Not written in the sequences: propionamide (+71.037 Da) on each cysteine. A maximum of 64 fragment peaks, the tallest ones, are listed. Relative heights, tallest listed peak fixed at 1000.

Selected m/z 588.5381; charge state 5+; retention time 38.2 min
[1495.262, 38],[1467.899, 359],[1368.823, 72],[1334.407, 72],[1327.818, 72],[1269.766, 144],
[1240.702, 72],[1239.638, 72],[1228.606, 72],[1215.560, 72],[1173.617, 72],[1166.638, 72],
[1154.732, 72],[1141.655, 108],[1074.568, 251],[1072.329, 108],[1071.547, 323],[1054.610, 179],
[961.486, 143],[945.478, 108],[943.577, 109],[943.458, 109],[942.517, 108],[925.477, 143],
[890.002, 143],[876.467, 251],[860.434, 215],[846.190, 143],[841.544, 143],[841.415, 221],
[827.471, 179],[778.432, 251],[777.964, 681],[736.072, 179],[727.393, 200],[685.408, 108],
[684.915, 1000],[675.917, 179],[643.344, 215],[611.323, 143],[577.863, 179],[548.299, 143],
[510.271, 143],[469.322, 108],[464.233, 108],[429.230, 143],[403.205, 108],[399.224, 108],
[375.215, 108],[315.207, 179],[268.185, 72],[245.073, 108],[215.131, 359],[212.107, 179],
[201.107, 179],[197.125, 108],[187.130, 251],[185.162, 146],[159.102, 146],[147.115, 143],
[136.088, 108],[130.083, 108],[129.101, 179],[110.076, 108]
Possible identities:
1) LTGMAFRVPTPNVSVVDLTVRLEKPAK, 90%
Chemical formula: C132H224N36O37S
Calculated mass: 2937.6474 Da
Precursor error: +2.3 ppm
Intensity explained: 42%
Bonds covered: 12 of 26
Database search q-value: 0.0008
Peak labels:
  684.915 y12++
  777.964 y14++
  1467.899 y13
  876.467 b8
  1074.568 b10
  643.344 b12++
  727.393 b14-H2O++
  129.101 y1-H2O
  315.207 y3
  577.863 y10++
  675.917 y12-H2O++
  1269.766 y11
  147.115 y1
  942.517 y26+++
  197.125 b2-H2O
  375.215 int AFR
  403.205 b4
  1154.732 y10
  1368.823 y12

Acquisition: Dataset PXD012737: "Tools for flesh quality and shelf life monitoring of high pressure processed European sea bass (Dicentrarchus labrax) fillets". Sample species: Dicentrarchus labrax. Sample details: run type: pooled QC. Digest: trypsin. The spectra were recorded on TripleTOF 5600.